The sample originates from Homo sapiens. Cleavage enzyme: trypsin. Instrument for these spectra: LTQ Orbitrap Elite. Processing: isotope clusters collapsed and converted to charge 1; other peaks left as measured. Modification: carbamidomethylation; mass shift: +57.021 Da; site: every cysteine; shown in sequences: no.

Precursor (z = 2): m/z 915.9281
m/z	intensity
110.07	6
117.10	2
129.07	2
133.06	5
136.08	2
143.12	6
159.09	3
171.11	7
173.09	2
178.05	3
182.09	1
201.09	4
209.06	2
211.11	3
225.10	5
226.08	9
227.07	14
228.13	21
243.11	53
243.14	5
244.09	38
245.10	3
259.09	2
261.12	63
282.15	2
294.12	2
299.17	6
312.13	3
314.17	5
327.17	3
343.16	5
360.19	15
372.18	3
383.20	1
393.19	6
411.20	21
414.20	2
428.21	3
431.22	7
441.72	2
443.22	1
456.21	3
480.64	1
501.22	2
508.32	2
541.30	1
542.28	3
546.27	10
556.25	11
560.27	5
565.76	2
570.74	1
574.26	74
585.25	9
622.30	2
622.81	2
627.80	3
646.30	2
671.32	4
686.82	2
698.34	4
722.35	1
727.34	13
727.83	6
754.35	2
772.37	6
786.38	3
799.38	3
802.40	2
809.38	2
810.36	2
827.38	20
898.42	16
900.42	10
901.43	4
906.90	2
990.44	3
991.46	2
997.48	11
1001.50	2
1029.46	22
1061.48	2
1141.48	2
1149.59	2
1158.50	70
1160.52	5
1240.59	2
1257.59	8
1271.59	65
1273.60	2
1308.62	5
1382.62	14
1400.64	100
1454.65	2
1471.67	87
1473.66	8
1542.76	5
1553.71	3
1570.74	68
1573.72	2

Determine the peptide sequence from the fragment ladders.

Precursor m/z = 915.9281, charge = 2+, neutral mass = 1829.842 Da.

Take water plus a proton (19.018) as the start and read the y series from the C-terminus:
y1 133.06: +114.04 = N
y2 261.12: +128.06 = Q
y3 360.19: +99.07 = V
y4 431.22: +71.03 = A
y5 560.27: +129.05 = E
y7 802.40: +242.13 = possibly E + L/I, or K + N (order not shown)
y ion 1257.59: +455.19 = residues not identified by this step
Whole peptide (MH+) minus the last y ion: 573.26 = residues not identified by this step

b ladder, read from the N-terminal end, beginning with a proton (1.007):
b2 225.10: +224.09 = possibly H + S (order not shown)
b3 312.13: +87.03 = S
b4 411.20: +99.07 = V
b5 574.26: +163.06 = Y
b6 671.32: +97.06 = P
b7 772.37: +101.05 = T
b8 900.42: +128.05 = Q
b9 1029.46: +129.04 = E
b10 1158.50: +129.04 = E
b11 1271.59: +113.09 = L/I
b12 1400.64: +129.05 = E
b13 1471.67: +71.03 = A
b14 1570.74: +99.07 = V
From the last b ion to the whole peptide (MH+ - H2O): 242.10 = possibly N + Q (order not shown)

Result: <224.09>SVYPTQEELEAVQN, incomplete where a mass is shown. Read L as L or I.

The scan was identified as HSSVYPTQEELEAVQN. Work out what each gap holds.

224.09 = HS (calculated 224.091)
Its calculated mass is 1829.843 Da, and the precursor gives 1829.842.

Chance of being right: 99%
Ions assigned: 110.07 immonium H | 133.06 y(1)+ | 136.08 immonium Y | 143.12 internal-AV-CO | 171.11 internal-AV | 173.09 internal-EA-CO | 201.09 internal-EA | 225.10 b(2)+ | 228.13 internal-VQ | 243.11 y(2)-H2O+ | 243.14 internal-EL | 244.09 y(2)-NH3+ | 259.09 internal-EE | 261.12 y(2)+ | 294.12 b(3)-H2O+ | 299.17 internal-AVQ | 312.13 b(3)+ | 314.17 internal-LEA | 327.17 internal-PTQ | 343.16 y(3)-NH3+ | 360.19 y(3)+ | 372.18 internal-EEL | 383.20 a(4)+ | 393.19 b(4)-H2O+ | 411.20 b(4)+ | 414.20 y(4)-NH3+ | 428.21 internal-EAVQ | 431.22 y(4)+ | 441.72 b(8)-H2O++ | 456.21 internal-PTQE | 501.22 internal-EELE | 546.27 a(5)+ | 556.25 b(5)-H2O+ | 560.27 y(5)+ | 570.74 b(10)-H2O++ | 574.26 b(5)+ | 585.25 internal-PTQEE | 671.32 b(6)+ | 698.34 internal-PTQEEL | 727.34 b(13)-H2O++ | 727.83 b(13)-NH3++ | 754.35 b(7)-H2O+ | 772.37 b(7)+ | 802.40 y(7)+ | 900.42 b(8)+ | 1029.46 b(9)+ | 1141.48 b(10)-NH3+ | 1158.50 b(10)+ | 1240.59 y(11)-NH3+ | 1257.59 y(11)+ | 1271.59 b(11)+ | 1382.62 b(12)-H2O+ | 1400.64 b(12)+ | 1454.65 b(13)-NH3+ | 1471.67 b(13)+ | 1553.71 b(14)-NH3+ | 1570.74 b(14)+